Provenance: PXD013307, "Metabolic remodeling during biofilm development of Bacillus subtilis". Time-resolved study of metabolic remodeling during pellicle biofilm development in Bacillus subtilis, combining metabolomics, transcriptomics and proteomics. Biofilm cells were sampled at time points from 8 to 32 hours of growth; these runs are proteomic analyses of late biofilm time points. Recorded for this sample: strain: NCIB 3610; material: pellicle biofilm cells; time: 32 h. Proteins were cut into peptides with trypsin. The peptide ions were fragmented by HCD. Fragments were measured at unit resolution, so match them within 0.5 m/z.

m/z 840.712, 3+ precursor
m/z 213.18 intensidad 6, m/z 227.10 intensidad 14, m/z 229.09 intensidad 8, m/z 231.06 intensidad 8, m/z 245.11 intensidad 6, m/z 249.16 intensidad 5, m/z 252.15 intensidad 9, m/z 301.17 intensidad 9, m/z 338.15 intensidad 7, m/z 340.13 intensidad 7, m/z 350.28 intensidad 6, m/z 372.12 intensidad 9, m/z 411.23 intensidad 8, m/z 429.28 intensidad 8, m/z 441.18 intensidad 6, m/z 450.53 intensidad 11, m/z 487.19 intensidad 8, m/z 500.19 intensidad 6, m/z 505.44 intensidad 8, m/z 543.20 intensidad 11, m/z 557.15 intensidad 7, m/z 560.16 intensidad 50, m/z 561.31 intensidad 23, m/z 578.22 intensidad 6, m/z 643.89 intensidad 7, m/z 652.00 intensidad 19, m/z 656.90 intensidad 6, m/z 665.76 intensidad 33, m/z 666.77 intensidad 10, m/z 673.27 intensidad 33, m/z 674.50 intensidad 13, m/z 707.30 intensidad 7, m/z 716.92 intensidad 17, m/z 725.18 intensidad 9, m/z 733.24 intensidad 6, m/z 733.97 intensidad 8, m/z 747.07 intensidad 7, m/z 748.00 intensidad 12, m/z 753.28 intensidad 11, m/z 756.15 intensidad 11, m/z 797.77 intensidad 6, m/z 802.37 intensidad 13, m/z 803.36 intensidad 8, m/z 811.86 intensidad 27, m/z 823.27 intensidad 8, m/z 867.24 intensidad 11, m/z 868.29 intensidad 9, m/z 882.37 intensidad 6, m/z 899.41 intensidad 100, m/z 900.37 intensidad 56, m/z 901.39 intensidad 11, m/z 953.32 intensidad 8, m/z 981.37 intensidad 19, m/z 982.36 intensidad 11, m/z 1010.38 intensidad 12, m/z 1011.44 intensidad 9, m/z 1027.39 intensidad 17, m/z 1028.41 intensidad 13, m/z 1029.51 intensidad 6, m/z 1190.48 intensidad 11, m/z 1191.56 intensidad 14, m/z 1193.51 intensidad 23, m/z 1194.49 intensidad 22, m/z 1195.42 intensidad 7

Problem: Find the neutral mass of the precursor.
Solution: From (m/z − 1.00728) × 3 we get 2519.114 Da.

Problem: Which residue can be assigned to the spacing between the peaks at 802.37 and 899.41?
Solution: The spacing comes out at 97.04. That corresponds to proline (P), residue mass 97.05.

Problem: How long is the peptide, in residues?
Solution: Length: 21 residues.

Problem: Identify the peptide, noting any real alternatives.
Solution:
  [-17.0265]-QFLDEHNNPDHYQPELPSSNR - confident

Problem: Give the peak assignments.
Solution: [(231.06, "a2"), (372.12, "b3"), (487.19, "b4"), (543.20, "y5-NH3"), (560.16, "y5"), (561.31, "y5 isotope"), (656.90, "b11-H2O++"), (665.76, "b11++"), (673.27, "y6"), (753.28, "b6"), (802.37, "y7"), (803.36, "y7 isotope"), (867.24, "b7"), (882.37, "y8-NH3"), (899.41, "y8"), (900.37, "y8 isotope"), (953.32, "y16++ or a8"), (981.37, "b8"), (982.36, "b8 isotope"), (1027.39, "y9"), (1028.41, "y9 isotope"), (1190.48, "y10"), (1193.51, "b10"), (1194.49, "b10 isotope")]

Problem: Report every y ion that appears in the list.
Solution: y5, y6, y7, y8, y9 and y10.

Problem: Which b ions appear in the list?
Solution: b3, b4, b6, b7, b8, b10 and b11.